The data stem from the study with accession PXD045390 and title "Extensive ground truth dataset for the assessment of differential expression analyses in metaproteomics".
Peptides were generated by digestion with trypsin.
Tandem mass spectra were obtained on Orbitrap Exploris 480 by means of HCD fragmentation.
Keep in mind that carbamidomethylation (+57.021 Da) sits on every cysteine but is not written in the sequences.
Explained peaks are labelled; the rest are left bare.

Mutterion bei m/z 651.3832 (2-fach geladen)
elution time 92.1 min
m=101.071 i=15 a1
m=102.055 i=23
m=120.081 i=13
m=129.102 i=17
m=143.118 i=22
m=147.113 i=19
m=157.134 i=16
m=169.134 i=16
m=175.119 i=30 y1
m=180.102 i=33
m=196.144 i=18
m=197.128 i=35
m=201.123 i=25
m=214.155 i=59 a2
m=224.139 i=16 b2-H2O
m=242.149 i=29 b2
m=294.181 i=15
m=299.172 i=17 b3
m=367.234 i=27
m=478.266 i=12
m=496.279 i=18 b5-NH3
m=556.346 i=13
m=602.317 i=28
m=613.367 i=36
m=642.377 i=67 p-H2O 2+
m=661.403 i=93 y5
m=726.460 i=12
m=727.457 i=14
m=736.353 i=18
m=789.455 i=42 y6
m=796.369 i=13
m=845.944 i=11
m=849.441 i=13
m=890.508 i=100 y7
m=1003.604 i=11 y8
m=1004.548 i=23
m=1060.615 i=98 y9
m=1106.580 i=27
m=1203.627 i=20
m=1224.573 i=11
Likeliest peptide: QLGITQPLLYR (confidence 99%)
Mods: none
Mass error: +1.2 ppm
Residues the ladder does not order: Q1-L2, P7-Y10